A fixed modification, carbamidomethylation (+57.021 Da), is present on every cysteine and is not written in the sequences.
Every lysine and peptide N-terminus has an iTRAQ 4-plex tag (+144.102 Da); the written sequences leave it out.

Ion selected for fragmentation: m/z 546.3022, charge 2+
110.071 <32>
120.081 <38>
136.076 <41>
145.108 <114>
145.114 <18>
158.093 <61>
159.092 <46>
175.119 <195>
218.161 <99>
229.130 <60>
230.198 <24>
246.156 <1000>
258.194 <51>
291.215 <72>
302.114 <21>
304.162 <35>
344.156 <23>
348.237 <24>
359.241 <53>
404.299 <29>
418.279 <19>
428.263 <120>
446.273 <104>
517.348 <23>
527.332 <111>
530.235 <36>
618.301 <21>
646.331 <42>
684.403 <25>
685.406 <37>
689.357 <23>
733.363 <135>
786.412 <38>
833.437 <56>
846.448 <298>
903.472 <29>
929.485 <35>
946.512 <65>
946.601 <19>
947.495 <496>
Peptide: TLSVWDAR
Confidence: 0.99
Modifications: only the fixed ones | Monoisotopic mass: 1090.5893 Da | Error: +0.5 ppm | Matched intensity: 67% | Backbone bonds with an ion: 5 of 7 | Protein match: Sperm-associated antigen 16 protein (Spag16, Q8K450) | Location: 509-516 | Observed mass: 1090.590 Da | Order not fixed by the main ion series: V4-D6
Fragment assignments:
ion	m/z
cleaved tag	145.108
y1-NH3	158.093
imm. W	159.092
y1	175.119
a1	218.161
y2-NH3	229.130
b1	246.156
internal-WD	302.114
y3-NH3	344.156
b2	359.241
a3	418.279
b3-H2O	428.263
b3	446.273
b4-H2O	527.332
y4-NH3	530.235
y5	646.331
y6	733.363
b6	846.448

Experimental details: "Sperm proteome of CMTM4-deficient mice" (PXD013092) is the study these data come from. Organism of origin: Mus musculus. Experimental condition: material: sperm; itraq mix: Cmtm4 knockout and wild type. Peptides were produced with trypsin as the protease. Data acquired on Q Exactive.